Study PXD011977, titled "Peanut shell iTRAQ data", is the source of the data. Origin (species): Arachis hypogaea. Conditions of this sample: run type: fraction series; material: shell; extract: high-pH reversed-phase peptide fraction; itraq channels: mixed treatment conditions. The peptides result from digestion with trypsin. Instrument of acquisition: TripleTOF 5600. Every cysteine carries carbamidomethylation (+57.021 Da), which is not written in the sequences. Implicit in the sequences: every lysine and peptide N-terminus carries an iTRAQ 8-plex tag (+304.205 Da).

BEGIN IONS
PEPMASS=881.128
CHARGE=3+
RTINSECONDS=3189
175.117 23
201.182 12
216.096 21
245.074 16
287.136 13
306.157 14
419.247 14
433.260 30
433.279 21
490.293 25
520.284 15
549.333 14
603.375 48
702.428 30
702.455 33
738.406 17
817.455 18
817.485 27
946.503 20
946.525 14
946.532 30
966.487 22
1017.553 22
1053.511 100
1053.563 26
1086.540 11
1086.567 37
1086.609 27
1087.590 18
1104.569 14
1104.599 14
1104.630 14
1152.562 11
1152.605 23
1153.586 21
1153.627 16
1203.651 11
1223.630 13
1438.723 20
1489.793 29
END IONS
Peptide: QGLVDEASVTNAVSNNFATLMR
Match confidence: 0.99
Close rivals: none in contention
Modifications: only the fixed ones; Formula: C105[13C]7H185N32[15N]O38S; Cleavages seen: 18 of 21; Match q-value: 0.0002; Observed mass: 2640.362 Da; Order taken from the database: T10-N11, F17-A18
Explained peaks: y1 (175.117); internal-TNA (287.136); y2 (306.157); y3 (419.247); b1 (433.279); b2 (490.293); y4 (520.284); b3 (603.375); b4 (702.455); y6 (738.406); b5 (817.485); b6 (946.525); y8 (966.487); b7 (1017.553); y9 (1053.511); b8-H2O (1086.567); b8 (1104.569); y10 (1152.562); b9 (1203.651); y11 (1223.630); y13 (1438.723); b12 (1489.793)